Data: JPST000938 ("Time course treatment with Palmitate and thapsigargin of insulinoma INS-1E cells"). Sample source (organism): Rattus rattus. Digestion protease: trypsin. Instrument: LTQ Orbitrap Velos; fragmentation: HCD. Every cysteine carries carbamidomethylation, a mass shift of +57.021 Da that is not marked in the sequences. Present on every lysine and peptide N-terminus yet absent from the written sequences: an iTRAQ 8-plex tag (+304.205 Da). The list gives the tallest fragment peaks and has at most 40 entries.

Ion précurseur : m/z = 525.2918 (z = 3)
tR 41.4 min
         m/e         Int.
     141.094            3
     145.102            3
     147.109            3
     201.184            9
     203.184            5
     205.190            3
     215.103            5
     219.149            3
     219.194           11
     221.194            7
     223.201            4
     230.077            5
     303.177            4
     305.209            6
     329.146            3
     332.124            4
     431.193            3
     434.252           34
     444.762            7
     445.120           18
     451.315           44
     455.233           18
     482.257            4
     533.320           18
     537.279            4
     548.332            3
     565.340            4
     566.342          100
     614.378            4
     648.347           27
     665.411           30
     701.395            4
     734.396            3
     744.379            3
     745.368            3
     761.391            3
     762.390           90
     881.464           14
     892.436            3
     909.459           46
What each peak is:
* 215.103 = internal VD
* 230.077 = internal DN
* 305.209 = cleaved tag
* 329.146 = internal VDN
* 434.252 = b(1)+
* 451.315 = y(1)+
* 533.320 = b(2)+
* 548.332 = y(2)-H2O+
* 566.342 = y(2)+
* 648.347 = b(3)+
* 665.411 = y(3)+
* 734.396 = a(4)+
* 744.379 = b(4)-H2O+
* 745.368 = b(4)-NH3+
* 762.390 = b(4)+
* 881.464 = a(5)+
* 892.436 = b(5)-NH3+
* 909.459 = b(5)+
Possible peptides: {"EVDNFVDK": 0.99}
Modifications: only the fixed ones | Molecular formula: C56[13C]14H112N16[15N]2O22 | Calculated mass: 1572.8609 Da | Precursor error: -4.6 ppm | Explained intensity: 77% | Bond coverage: 7 of 7 | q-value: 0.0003 | Protein match: Coatomer subunit delta (Arcn1, Q66H80) | Order not fixed by the main ion series: none